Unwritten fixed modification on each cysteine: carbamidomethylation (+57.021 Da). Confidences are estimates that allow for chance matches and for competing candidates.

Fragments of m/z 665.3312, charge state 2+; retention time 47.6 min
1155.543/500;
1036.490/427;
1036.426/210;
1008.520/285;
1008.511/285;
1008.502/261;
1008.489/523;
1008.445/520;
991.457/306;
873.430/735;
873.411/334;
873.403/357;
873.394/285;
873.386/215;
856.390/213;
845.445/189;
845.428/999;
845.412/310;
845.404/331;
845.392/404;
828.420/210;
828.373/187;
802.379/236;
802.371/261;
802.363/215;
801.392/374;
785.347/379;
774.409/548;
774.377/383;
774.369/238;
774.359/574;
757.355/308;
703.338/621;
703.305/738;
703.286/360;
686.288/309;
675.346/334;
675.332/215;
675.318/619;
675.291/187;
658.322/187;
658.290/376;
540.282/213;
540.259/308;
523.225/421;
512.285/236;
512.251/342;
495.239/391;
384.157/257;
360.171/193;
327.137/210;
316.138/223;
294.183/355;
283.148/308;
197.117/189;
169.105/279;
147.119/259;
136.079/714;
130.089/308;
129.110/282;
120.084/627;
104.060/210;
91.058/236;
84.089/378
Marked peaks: y2 +FK 294.18 | b4 540.26 | b6 +YV 802.38 | b7 +A 873.43 | b8 +Y 1036.49 | y1-NH3 130.09 | b3-NH3 360.17 | b4-NH3 523.23 | b5-NH3 686.29 | b7-NH3 856.39 | a7 845.43 | a8 1008.50 | GYY internal 384.16
Likeliest peptide: RGYYYVAYFK
Conf.: 99%
Other contenders: nothing close
Precursor mass error: -5.6 ppm
Intensity explained: 22%
Cleavages seen: 4 of 9
Protein match: Small ribosomal subunit protein bS6 (rpsF, P56013)
Protein positions: 57-66
Taxon: Helicobacter pylori
Neutral mass: 1328.648 Da

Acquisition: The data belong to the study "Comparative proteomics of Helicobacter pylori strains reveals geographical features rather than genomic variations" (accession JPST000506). Sample conditions: organism: Helicobacter pylori. Digested with trypsin.